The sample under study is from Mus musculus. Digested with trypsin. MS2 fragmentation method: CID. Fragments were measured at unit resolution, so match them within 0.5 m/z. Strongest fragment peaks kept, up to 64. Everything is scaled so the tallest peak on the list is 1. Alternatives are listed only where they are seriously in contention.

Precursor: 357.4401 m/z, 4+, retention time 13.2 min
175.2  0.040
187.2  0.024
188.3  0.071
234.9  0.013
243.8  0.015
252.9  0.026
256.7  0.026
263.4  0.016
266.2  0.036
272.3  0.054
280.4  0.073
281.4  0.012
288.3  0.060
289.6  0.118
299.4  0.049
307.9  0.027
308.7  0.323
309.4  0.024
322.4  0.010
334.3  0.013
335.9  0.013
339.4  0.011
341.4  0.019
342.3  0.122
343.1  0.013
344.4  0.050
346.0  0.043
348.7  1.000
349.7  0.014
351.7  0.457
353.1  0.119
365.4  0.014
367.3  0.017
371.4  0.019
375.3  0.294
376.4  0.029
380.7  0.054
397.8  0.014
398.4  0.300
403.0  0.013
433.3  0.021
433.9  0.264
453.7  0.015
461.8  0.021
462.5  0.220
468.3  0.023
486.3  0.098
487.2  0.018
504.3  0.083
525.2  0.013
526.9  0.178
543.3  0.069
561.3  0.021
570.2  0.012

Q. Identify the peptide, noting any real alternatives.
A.
  [TMT6plex]-HHYQAGESLR | near certain

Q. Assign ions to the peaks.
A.
175.2: y1
288.3: y2
375.3: y3
561.3: y5
398.4: b4^2
433.9: b5^2
289.6: b5^3
308.7: b6^3
526.9: b7^2
351.7: b7^3
462.5: y8^2 or b6^2
486.3: b2-18 or y4-18
504.3: y4 or b2
353.1: precursor-18^4
376.4: y3 13C

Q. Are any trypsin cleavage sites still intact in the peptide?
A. No site was missed.